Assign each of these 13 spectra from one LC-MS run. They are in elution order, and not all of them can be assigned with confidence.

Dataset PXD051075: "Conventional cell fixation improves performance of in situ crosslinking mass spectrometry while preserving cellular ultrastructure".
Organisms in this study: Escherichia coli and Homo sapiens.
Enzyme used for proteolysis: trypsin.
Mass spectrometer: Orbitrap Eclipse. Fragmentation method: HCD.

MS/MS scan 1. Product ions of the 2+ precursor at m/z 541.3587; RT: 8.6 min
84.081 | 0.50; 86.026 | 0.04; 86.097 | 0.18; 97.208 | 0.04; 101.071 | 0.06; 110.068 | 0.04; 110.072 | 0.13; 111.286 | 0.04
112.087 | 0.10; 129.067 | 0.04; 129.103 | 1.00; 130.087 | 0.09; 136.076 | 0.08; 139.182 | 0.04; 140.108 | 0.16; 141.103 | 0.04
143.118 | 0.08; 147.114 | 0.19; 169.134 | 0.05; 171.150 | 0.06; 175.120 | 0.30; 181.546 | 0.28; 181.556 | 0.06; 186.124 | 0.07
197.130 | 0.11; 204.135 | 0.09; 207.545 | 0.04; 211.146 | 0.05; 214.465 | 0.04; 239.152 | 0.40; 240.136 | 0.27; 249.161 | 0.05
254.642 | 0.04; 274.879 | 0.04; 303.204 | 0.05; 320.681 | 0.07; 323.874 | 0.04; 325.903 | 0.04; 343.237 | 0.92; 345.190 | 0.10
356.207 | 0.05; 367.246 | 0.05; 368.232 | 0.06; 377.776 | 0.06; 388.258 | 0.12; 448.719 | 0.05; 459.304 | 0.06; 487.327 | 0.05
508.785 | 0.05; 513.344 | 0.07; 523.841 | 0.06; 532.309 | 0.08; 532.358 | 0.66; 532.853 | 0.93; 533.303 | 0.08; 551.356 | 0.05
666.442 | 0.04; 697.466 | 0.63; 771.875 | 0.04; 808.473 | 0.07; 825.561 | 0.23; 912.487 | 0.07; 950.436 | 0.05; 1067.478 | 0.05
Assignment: KQKK[+56.0262]PLVGK
Probability correct: 85%
Runners-up: nothing close
Taxon: Homo sapiens
Annotated peaks: y1 +K 147.114, y2 +G 204.135, y3 +V 303.204, y5 +PL 513.344, y6 +K[+56.0262] 697.466, y7 +K 825.561, y1-H2O 129.103, y1-NH3 130.087, y2-H2O 186.124, b2-H2O 239.152, b2-NH3 240.136, b3-H2O 367.246, b3-NH3 368.232, b8-H2O++ 459.304, p-H2O++ 532.358, p-NH3++ 532.853, int. PL 211.146, imm K-NH3 84.081, imm L/I 86.097, imm Q 101.071

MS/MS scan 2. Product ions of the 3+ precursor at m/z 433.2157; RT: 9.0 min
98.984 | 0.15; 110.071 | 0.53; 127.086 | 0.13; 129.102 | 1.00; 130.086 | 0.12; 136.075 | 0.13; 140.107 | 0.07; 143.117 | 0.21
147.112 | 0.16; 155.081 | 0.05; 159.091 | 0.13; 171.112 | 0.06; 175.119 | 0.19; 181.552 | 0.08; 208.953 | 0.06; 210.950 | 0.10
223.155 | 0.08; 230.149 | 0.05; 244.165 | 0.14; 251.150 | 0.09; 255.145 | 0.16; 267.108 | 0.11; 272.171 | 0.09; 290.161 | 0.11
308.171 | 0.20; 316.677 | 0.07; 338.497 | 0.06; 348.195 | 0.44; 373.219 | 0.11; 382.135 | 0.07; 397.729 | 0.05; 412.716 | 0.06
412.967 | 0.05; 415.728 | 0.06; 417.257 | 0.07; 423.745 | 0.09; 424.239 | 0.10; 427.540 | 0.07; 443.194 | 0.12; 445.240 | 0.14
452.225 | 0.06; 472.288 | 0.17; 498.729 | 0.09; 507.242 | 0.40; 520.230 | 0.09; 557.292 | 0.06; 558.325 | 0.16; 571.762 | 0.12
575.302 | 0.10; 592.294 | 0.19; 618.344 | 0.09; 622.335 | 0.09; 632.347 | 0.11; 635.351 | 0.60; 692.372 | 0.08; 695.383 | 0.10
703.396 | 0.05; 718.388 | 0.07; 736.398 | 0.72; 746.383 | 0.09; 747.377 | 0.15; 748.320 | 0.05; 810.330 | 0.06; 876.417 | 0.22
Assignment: no confident match

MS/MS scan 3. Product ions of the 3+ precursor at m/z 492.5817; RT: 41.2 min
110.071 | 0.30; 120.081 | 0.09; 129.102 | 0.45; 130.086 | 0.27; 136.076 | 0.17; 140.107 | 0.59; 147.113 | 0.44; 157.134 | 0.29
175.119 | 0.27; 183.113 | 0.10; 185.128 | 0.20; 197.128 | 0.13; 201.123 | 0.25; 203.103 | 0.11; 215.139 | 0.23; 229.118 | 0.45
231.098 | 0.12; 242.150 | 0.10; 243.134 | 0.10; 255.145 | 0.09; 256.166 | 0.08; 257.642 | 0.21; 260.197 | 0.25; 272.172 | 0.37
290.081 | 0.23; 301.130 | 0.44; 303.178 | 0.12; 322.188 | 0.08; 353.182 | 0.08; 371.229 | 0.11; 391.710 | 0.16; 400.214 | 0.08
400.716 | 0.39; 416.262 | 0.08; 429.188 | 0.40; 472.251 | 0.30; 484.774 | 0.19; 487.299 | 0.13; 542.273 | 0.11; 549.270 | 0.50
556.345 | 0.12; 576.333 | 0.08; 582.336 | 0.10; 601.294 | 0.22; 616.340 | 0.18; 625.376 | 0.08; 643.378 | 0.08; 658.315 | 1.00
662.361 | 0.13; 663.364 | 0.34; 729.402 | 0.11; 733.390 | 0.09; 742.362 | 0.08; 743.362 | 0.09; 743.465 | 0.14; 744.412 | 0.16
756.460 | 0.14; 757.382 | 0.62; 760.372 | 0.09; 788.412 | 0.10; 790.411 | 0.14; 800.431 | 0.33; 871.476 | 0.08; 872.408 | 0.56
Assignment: YHQIGSGK[+56.0262]C[+57.0215]EIK
Probability correct: 90%
Runners-up: nothing close
Taxon: Homo sapiens
Annotated peaks: y1 +K 147.113, y2 +I 260.197, y4 +C[+57.0215]E 549.270, y5 +K[+56.0262] 733.390, y6 +G 790.411, b2 +YH 301.130, b3 +Q 429.188, b4 +I 542.273, y1-H2O 129.102, y1-NH3 130.086, y3-H2O 371.229, imm H 110.071, imm Y 136.076

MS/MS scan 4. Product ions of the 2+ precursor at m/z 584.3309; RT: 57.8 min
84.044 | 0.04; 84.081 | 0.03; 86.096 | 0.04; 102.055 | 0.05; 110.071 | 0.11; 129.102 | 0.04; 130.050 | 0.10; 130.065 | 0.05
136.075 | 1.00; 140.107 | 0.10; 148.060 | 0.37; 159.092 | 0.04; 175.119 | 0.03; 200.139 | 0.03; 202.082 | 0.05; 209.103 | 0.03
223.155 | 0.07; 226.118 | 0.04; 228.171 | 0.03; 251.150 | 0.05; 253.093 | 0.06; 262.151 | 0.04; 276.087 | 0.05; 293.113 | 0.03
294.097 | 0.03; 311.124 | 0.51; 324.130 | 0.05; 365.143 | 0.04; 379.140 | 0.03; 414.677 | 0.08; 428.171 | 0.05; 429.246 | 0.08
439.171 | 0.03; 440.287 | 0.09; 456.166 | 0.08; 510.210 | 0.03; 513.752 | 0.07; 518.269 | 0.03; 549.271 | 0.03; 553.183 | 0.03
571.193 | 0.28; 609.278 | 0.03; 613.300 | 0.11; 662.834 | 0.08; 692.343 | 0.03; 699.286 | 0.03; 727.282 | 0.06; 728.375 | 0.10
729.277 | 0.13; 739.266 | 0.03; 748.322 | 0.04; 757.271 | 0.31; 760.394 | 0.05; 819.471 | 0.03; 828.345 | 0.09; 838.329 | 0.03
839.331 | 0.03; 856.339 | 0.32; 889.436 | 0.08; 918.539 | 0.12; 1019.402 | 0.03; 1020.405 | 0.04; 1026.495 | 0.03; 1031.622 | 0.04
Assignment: none found

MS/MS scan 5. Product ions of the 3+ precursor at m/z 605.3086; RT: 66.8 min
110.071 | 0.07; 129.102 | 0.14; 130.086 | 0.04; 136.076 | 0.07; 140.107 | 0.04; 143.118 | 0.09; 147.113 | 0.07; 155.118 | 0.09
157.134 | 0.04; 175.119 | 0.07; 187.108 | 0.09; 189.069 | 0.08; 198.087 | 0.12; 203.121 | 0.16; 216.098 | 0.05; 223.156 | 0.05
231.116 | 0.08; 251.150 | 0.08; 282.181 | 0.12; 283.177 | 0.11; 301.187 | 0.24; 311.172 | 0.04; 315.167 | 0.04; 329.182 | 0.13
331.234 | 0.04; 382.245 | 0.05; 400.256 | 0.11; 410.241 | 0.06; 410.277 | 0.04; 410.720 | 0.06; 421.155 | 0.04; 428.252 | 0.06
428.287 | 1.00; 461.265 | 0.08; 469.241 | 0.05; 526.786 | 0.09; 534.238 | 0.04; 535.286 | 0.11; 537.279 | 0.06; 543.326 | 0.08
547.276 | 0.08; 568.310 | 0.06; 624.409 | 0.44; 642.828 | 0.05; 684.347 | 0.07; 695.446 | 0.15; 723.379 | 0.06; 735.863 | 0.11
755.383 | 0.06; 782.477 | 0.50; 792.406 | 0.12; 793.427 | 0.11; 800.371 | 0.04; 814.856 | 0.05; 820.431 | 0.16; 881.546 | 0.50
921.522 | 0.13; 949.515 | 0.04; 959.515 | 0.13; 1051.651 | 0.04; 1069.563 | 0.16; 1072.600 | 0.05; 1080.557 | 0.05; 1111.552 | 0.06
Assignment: VMLGETNPADS[+27.9949]KPGTIR
Probability correct: 35%
Runners-up: nothing close
Annotated peaks: y1 +R 175.119, y5 543.326, y10 1069.563, y10++ 535.286, y12++ +TN 642.828, y14++ +GE 735.863, y15++ +L 792.406, b2 +VM 231.116, a2 203.121

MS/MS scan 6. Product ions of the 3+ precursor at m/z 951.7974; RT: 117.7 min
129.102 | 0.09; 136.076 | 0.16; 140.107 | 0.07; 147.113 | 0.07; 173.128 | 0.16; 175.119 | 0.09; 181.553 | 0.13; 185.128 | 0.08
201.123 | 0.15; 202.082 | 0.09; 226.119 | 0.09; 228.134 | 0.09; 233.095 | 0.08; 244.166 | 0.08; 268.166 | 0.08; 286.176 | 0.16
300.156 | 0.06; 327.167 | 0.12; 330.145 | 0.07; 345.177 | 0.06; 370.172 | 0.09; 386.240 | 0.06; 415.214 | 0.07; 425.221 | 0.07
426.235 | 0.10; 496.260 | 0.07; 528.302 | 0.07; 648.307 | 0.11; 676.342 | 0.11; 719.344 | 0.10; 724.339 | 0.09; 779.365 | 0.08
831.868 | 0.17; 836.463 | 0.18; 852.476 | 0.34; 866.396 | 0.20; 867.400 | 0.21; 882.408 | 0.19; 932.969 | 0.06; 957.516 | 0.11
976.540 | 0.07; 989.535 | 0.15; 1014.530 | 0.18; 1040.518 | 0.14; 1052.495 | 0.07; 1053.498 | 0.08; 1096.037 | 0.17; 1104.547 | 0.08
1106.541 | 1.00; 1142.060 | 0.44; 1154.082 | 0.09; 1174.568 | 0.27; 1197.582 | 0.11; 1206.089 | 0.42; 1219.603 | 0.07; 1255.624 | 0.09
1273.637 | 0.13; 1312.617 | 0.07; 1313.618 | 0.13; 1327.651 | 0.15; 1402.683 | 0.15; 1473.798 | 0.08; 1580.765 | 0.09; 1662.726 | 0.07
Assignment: none found

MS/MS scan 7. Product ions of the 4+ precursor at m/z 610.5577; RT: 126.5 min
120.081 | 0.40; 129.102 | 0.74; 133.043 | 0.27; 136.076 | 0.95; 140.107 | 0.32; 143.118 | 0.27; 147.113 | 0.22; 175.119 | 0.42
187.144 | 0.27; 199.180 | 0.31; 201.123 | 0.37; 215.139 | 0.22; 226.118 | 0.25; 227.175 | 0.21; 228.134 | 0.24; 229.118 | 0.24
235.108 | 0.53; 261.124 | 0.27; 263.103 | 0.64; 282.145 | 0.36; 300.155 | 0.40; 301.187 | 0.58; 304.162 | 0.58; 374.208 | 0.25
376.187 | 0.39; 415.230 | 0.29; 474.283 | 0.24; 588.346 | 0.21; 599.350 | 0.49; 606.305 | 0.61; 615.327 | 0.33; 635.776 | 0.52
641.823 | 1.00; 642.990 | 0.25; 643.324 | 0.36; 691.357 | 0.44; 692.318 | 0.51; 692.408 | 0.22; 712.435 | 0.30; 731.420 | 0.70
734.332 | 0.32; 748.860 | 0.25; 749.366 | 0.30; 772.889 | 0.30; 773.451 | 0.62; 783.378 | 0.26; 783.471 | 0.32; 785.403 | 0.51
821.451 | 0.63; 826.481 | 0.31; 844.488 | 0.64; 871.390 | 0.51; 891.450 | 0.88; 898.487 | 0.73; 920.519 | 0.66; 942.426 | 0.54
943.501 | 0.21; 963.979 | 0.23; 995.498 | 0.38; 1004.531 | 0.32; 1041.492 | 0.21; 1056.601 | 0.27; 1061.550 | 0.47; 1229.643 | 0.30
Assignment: MSIFGHSMGGHGALIC[+57.0215]ALK[+56.0262]NPGK
Probability correct: 40%
Runners-up: nothing close
Annotated peaks: y1 +K 147.113, y3 +PG 301.187, y4 +N 415.230, y5 +K[+56.0262] 599.350, y6 +L 712.435, y7 +A 783.471, y8 +C[+57.0215] 943.501, b13++ 635.776, b14++ +L 692.318, b15++ +I 748.860, y1-H2O 129.102, p-NH3++++ 606.305, imm F 120.081, imm C(cam) 133.043, b15++ iso1 749.366

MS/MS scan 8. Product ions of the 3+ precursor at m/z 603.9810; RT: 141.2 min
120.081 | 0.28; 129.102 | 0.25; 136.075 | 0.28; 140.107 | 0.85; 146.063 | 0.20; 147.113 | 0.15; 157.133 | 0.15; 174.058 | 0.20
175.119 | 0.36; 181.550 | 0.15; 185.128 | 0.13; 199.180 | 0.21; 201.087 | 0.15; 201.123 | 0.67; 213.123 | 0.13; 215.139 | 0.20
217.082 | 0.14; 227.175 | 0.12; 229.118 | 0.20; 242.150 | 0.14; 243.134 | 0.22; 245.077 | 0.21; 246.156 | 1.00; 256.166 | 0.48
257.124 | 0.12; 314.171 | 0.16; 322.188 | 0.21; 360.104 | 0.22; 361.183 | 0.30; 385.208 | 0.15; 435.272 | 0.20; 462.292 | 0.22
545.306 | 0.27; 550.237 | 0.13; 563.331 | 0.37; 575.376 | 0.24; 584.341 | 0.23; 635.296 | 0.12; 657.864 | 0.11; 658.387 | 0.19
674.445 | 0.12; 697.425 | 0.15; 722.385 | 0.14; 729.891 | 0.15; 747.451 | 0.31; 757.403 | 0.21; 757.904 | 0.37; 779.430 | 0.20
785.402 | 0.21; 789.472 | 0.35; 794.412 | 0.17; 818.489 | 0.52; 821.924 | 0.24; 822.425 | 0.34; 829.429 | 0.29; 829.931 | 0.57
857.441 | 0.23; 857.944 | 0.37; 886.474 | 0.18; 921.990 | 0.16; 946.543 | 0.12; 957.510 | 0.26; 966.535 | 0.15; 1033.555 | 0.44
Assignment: DLQQYQSQAK[+56.0262]QLFR isolated at M+1
Probability correct: 90%
Runners-up: nothing close
Taxon: Homo sapiens
Annotated peaks: y1 +R 175.119, y2 +F 322.188, y3 +L 435.272, y4 +Q 563.331, y5 +K[+56.0262] 747.451, y6 +A 818.489, y7 +Q 946.543, b2 +DL 229.118, a2 201.123, imm F 120.081, imm Y 136.075

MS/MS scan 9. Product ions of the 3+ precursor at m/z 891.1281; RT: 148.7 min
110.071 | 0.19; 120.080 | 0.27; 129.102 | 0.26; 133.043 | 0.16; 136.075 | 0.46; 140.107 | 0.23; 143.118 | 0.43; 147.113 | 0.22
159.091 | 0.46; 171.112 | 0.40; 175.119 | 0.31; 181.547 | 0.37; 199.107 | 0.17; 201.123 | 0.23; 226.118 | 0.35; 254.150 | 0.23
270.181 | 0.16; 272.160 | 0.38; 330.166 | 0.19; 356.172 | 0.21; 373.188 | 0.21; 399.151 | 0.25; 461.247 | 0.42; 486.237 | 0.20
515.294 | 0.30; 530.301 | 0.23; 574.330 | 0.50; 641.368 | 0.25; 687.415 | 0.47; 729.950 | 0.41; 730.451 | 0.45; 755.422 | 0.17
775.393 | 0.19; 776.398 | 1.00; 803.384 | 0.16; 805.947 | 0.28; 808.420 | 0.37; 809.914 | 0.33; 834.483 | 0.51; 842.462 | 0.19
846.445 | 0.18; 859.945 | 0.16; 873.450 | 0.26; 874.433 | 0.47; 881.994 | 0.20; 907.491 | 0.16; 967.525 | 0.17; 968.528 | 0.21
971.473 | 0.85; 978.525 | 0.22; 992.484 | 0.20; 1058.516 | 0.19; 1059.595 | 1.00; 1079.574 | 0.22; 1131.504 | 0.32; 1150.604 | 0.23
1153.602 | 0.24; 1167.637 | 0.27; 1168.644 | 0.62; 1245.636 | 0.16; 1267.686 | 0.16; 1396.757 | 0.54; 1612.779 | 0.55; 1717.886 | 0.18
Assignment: GIEWK[+56.0262]RPTEIC[+57.0215]ADPQFIIGGATR
Probability correct: 35%
Runners-up: nothing close
Annotated peaks: y1 +R 175.119, y5 461.247, y6 +I 574.330, y7 +I 687.415, y8 +F 834.483, y10 +PQ 1059.595, y10++ 530.301, b2 +GI 171.112, b4 +EW 486.237, b9 1153.602, b13 1612.779, a2 143.118, a3 272.160, int. PQF 373.188, imm F 120.080, imm C(cam) 133.043, imm W 159.091

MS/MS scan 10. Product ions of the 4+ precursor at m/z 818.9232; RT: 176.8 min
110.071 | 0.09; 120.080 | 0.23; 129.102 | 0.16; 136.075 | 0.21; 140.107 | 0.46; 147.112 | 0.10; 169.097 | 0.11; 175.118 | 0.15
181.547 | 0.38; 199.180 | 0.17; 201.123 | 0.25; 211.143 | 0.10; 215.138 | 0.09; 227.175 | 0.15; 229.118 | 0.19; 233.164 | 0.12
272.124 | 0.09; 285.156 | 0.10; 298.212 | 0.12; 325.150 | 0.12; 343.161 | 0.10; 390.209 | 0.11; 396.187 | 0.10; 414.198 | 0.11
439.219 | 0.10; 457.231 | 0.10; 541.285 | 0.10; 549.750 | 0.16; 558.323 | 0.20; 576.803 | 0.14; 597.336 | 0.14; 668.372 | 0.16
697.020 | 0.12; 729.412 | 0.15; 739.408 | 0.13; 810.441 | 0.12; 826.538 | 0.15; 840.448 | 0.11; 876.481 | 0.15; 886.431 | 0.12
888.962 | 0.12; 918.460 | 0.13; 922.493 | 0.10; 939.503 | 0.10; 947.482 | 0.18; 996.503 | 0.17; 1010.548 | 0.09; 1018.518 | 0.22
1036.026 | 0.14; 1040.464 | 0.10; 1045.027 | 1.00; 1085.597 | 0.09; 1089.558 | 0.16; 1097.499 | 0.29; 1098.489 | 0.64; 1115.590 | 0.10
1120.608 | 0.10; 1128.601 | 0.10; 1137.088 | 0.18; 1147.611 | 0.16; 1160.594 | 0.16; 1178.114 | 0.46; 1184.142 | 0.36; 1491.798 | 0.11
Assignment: unknown

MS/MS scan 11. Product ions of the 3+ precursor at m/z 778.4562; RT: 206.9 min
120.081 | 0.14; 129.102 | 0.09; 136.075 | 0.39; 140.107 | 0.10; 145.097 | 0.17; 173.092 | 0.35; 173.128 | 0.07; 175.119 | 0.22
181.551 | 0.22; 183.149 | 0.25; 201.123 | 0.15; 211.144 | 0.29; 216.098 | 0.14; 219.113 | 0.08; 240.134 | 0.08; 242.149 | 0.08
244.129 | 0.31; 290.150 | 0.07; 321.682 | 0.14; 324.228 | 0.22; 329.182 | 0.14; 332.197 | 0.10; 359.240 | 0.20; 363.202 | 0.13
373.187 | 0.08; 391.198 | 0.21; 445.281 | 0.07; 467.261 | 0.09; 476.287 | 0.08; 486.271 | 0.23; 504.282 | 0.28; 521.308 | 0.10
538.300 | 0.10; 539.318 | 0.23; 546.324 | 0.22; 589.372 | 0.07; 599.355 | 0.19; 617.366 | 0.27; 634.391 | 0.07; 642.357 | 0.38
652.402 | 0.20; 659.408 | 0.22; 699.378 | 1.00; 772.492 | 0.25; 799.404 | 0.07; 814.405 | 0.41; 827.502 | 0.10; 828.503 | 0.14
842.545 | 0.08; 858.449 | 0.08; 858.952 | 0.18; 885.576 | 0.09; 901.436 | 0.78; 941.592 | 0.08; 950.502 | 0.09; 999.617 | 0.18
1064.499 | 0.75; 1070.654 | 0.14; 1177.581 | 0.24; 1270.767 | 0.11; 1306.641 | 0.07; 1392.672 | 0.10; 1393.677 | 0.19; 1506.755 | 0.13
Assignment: GPQLAAQNLGISLANLLLSKGAK[+56.0262]
Probability correct: 20%
Runners-up: GPQLAAQNLGISLANLLLSK[+56.0262]GAK [20%]
Annotated peaks (best match): y5 546.324, y6 +L 659.408, y7 +L 772.492, y8 +L 885.576, y9 +N 999.617, y10 +A 1070.654, y12 +SL 1270.767, b5 467.261, b6 +A 538.300, b10 950.502

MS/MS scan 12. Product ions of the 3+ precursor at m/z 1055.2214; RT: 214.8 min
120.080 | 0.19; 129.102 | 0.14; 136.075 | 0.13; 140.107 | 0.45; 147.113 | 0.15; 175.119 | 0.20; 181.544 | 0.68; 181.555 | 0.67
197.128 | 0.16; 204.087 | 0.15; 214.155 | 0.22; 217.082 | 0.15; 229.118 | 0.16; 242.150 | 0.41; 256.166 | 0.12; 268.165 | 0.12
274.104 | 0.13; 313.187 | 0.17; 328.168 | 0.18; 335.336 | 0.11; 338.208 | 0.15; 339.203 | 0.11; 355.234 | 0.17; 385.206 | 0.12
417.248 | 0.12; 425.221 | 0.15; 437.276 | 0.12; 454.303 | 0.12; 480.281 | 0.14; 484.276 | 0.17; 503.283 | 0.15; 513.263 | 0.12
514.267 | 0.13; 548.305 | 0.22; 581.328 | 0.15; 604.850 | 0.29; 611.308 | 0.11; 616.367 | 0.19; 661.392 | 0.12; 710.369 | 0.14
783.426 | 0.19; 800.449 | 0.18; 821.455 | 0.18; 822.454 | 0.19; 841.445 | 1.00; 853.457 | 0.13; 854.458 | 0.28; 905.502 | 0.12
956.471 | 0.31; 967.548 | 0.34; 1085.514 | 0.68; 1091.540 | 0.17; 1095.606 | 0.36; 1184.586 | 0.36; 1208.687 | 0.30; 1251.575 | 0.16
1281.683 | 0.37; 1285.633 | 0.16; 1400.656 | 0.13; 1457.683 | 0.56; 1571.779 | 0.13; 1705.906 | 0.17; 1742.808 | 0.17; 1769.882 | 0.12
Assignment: QIIVEEAK[+56.0262]QILVGDIGDTVEDPYTSFVK isolated at M+1
Probability correct: 90%
Runners-up: nothing close
Taxon: Homo sapiens
Annotated peaks: y1 +K 147.113, y3++ +FV 197.128, y4 +S 480.281, y5 +T 581.328, y7 +PY 841.445, y8 +D 956.471, y9 +E 1085.514, y10 +V 1184.586, y11 +T 1285.633, y12 +D 1400.656, y13 +G 1457.683, y16 +GDI 1742.808, b2 +QI 242.150, b3 +I 355.234, b4 +V 454.303, b7 +EEA 783.426, b8 +K[+56.0262] 967.548, b8++ 484.276, b9 +Q 1095.606, b9++ 548.305, b10 +I 1208.687, b10++ 604.850, b11++ +L 661.392, y1-H2O 129.102, b3-NH3 338.208, b4-NH3 437.276, a2 214.155, int. DT 217.082, int. VE 229.118, int. AK[+56.0262] 256.166, int. GDT 274.104, int. K[+56.0262]Q 313.187, int. EAK[+56.0262] 385.206, int. EAK[+56.0262]Q 513.263, imm F 120.080, imm Y 136.075, int. EAK[+56.0262]Q iso1 514.267

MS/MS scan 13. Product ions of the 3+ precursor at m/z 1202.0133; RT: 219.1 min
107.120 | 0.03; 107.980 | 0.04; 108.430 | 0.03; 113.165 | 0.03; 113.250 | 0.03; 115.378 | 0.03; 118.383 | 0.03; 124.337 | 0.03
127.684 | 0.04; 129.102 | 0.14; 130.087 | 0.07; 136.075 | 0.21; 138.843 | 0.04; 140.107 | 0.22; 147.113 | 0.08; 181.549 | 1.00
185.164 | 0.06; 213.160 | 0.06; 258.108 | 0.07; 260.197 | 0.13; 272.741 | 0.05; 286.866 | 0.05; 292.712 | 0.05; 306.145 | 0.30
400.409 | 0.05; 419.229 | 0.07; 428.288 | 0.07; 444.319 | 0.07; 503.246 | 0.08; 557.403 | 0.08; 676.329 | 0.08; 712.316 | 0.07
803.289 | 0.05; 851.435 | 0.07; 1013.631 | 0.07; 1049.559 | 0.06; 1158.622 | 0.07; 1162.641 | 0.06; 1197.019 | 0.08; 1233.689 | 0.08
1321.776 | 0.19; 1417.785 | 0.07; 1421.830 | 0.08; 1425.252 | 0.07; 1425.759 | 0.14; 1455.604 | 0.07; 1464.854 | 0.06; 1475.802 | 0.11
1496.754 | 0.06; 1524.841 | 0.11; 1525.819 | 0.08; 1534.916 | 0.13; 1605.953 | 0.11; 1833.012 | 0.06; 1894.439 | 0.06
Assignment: AAYLQETGKPLDETLK[+56.0262]K[+56.0262]ALTGHLEEVVLALLK
Probability correct: 35%
Runners-up: nothing close
Annotated peaks: y1 +K 147.113, y2 +L 260.197, y4 +AL 444.319, y5 +L 557.403, y9 1013.631, y13 1421.830, y14 +L 1534.916, y15 +A 1605.953, y23++ 1321.776, y26++ +TGK 1464.854, b3 +AAY 306.145, b4 +L 419.229, b6 +QE 676.329, b25++ 1425.252, y1-H2O 129.102, y1-NH3 130.087, imm Y 136.075, b25++ iso1 1425.759